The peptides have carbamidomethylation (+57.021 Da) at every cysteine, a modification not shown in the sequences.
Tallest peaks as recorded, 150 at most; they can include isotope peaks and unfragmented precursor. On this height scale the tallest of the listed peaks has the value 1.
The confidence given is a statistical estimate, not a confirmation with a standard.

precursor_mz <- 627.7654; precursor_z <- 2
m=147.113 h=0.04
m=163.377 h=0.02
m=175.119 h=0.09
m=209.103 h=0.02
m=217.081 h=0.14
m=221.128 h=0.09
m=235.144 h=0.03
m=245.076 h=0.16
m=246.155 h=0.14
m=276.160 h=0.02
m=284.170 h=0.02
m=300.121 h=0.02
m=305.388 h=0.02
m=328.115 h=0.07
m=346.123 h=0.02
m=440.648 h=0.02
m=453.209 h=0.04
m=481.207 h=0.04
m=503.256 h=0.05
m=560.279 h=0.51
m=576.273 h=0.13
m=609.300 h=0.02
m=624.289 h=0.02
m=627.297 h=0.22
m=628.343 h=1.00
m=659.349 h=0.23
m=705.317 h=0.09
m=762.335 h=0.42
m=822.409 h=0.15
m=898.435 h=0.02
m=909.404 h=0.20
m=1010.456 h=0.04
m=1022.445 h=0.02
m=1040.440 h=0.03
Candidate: DETFGEAQSDR (99%)
Mods: none
Calculated mass: 1253.5160 Da
Matched intensity: 33%
Bonds covered: 6 of 10
Protein: Putative serine protease K12H4.7 (K12H4.7, P34528)
Taxon: Caenorhabditis elegans
Residues the ladder does not order: D1-E2, A7-D10
Assignments: 175.119 = y1 | 576.273 = y5 | 705.317 = y6 | 762.335 = y7 | 909.404 = y8 | 1010.456 = y9 | 245.076 = b2 | 346.123 = b3 | 328.115 = b3-H2O | 217.081 = a2

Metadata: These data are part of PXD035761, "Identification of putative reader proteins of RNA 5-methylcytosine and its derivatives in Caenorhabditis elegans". Source organism: Caenorhabditis elegans. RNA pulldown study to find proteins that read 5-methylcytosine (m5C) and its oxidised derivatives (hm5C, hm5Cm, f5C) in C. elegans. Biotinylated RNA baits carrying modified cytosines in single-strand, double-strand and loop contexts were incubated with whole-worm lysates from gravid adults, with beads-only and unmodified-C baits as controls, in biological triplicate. Proteolysis: trypsin. Instrument: Q Exactive. The peak lists were processed by MaxQuant, which moves fragments of known charge to their 1+ m/z.